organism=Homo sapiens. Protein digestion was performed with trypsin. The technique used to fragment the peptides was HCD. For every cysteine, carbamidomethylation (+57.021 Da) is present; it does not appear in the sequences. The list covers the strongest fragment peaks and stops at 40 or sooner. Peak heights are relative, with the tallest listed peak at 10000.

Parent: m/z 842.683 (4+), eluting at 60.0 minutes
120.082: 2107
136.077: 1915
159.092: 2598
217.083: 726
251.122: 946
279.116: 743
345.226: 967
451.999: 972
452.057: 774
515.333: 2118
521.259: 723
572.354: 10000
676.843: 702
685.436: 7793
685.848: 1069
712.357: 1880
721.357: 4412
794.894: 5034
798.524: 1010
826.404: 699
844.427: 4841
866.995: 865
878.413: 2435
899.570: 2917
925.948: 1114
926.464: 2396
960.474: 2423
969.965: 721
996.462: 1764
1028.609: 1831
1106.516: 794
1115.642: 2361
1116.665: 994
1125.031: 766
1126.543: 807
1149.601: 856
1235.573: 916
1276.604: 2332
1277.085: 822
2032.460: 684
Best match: AFLERGHTEIDTAFVYSEGQSETILGGLGLR via the M+1 peak
Reliability: toss-up
Next best: AFLERGHTEIDTAFLYSDGQSETILGGLGLR via the M+1 peak [long shot]
Precursor neutral mass: 3366.703 Da (M+1 peak)
Annotation for the first candidate: 120.08: imm(F) | 136.08: imm(Y) | 217.08: internal DT | 345.23: y3 | 515.33: y5 | 521.26: b9++ | 572.35: y6 | 676.84: b12-H2O++ | 685.44: y7 | 685.85: b12++ | 712.36: b13-H2O++ | 721.36: b13++ | 794.89: b14++ | 798.52: y8 | 844.43: b15++ | 899.57: y9 | 925.95: b16++ | 960.47: b17-H2O++ | 1028.61: y10 | 1115.64: y11 | 1126.54: b20++ | 1276.60: b23-NH3++